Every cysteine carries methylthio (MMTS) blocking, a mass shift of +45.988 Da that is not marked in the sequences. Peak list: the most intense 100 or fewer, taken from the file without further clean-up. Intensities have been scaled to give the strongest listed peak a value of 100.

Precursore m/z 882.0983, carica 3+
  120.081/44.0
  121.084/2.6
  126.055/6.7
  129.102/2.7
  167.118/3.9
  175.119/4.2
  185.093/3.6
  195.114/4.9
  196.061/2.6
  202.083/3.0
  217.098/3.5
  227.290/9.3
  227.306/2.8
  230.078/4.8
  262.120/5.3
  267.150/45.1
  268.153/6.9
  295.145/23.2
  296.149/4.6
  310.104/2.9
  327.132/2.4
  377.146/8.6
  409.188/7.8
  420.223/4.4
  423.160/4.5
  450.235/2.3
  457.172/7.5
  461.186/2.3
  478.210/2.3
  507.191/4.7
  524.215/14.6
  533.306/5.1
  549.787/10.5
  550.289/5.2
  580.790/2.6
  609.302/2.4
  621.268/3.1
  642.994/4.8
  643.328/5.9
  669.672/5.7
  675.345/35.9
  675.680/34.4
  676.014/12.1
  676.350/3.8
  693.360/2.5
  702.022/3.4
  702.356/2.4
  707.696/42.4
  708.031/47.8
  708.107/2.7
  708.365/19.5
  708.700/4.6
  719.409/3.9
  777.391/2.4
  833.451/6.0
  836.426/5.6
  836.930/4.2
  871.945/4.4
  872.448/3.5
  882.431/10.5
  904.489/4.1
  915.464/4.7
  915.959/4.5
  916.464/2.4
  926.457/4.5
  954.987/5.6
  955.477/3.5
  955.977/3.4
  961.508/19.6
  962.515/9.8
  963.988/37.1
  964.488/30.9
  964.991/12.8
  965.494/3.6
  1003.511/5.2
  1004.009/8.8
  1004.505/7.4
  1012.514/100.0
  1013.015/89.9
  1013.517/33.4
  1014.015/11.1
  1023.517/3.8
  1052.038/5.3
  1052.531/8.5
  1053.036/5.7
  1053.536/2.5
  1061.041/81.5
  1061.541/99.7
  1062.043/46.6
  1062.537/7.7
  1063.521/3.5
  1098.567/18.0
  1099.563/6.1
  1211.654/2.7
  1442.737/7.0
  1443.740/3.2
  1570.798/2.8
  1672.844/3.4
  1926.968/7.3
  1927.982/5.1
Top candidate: FFNDPPPSATQGSSIHGANSVLGSTR (high, 99%)
Precursor error: +2.0 ppm; Matched intensity: 76%; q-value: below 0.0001; Precursor neutral mass: 2643.273 Da; Order taken from the database: S20-V21, G23-T25
Assignments: 120.08 [F immonium] | 121.08 [F immonium 13C] | 167.12 [int. PP-CO] | 175.12 [y1] | 185.09 [int. PS] | 195.11 [int. PP] | 202.08 [int. NS] | 230.08 [int. ND] | 262.12 [int. FN] | 267.15 [a2] | 268.15 [a2 13C] | 295.15 [b2] | 296.15 [b2 13C] | 327.13 [int. NDP] | 377.15 [int. FND] | 409.19 [b3] | 420.22 [y4] | 450.24 [int. PPPSA] | 507.19 [b4-NH3] | 524.22 [b4] | 533.31 [y5] | 549.79 [y11++] | 550.29 [y11++ 13C] | 621.27 [b5] | 693.36 [y14++] | 719.41 [y7] | 777.39 [y16-NH3++] | 833.45 [y8] | 836.43 [y17++] | 836.93 [y17++ 13C] | 871.95 [y18++] | 872.45 [y18++ 13C] | 904.49 [y9] | 915.46 [y19++] | 915.96 [y19++ 13C] | 916.46 [y19++ 13C2] | 954.99 [y20-H2O++] | 955.48 [y20-NH3++] | 955.98 [y20-NH3++ 13C] | 961.51 [y10] | 962.52 [y10 13C] | 963.99 [y20++] | 964.49 [y20++ 13C] | 964.99 [y20++ 13C2] | 965.49 [y20++ 13C3] | 1003.51 [y21-H2O++] | 1004.01 [y21-NH3++] | 1004.51 [y21-NH3++ 13C] | 1012.51 [y21++] | 1013.02 [y21++ 13C] | 1013.52 [y21++ 13C2] | 1014.02 [y21++ 13C3] | 1052.04 [y22-H2O++] | 1052.53 [y22-NH3++] | 1053.04 [y22-NH3++ 13C] | 1053.54 [y22-NH3++ 13C2] | 1061.04 [y22++] | 1061.54 [y22++ 13C] | 1062.04 [y22++ 13C2] | 1062.54 [y22++ 13C3] | 1098.57 [y11] | 1099.56 [y11 13C] | 1211.65 [y12] | 1442.74 [y15] | 1443.74 [y15 13C] | 1570.80 [y16] | 1926.97 [y20] | 1927.98 [y20 13C]

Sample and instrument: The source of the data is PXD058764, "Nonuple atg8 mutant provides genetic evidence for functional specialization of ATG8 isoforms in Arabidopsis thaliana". The specimen is from Arabidopsis thaliana. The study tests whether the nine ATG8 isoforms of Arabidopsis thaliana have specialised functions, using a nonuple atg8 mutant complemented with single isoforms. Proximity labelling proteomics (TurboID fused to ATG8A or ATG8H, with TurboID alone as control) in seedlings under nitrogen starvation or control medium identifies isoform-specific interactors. The sample: strain: Col-0; material: seedlings, 7-day-old; extract: streptavidin pull-down of biotinylated proteins, on-bead trypsin digest. Proteins were proteolysed with trypsin. Acquired on Orbitrap Exploris 480 with HCD.